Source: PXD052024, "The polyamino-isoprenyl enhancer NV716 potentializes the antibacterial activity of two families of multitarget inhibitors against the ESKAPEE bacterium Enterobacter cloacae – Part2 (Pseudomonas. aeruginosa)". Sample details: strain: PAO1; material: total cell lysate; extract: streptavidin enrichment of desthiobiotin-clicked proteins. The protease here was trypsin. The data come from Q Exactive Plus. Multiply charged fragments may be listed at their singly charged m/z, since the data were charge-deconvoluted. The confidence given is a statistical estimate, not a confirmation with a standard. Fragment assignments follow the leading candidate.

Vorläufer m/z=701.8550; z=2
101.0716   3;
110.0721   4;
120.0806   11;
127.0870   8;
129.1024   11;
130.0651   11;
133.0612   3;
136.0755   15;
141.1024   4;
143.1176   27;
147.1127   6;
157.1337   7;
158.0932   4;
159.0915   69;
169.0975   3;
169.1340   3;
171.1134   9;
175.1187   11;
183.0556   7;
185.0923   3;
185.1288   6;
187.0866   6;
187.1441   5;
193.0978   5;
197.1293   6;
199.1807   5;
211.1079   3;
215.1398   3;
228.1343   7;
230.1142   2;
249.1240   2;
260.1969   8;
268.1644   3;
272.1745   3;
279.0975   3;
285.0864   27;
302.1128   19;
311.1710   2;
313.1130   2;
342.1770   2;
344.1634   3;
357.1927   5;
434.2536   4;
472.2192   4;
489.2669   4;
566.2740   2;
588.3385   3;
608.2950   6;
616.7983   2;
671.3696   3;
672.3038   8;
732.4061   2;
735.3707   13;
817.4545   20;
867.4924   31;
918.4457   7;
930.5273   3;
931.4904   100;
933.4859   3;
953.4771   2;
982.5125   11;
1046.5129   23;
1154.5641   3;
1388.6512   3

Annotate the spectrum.
147.11 -> y1 +K | 260.20 -> y2 +L | 489.27 -> y4 +ND | 588.34 -> y5 +V | 735.37 -> y6 +M(+15.99) | 931.49 -> y8 +PV | 1046.51 -> y9 +D | 616.80 -> y10^2 +W | 171.11 -> b2 +GL | 357.19 -> b3 +W | 472.22 -> b4 +D | 129.10 -> y1-H2O | 671.37 -> y6-CH4SO | 867.49 -> y8-CH4SO | 608.30 -> y10-NH3^2 | 143.12 -> a2 | 169.13 -> internal PV-CO | 197.13 -> internal PV | 302.11 -> internal WD | 344.16 -> internal PVM(+15.99) | 672.30 -> internal PVM(+15.99)VND | 159.09 -> imm W

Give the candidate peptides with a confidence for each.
{"GLWDPVM(+15.99)VNDLK": "99%"}

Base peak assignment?
The annotation at m/z 931.4904 is y8, which stands for the last 8 residues (PVMVNDLK), charge 1+.

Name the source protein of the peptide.
Ribonucleoside-diphosphate reductase (ALP65_04499, A0A3M5DRQ5), residues 833 to 844 (shared; other genes: 4).

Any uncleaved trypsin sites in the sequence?
None.

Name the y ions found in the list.
y1, y2, y4, y5, y6, y8, y9 and y10.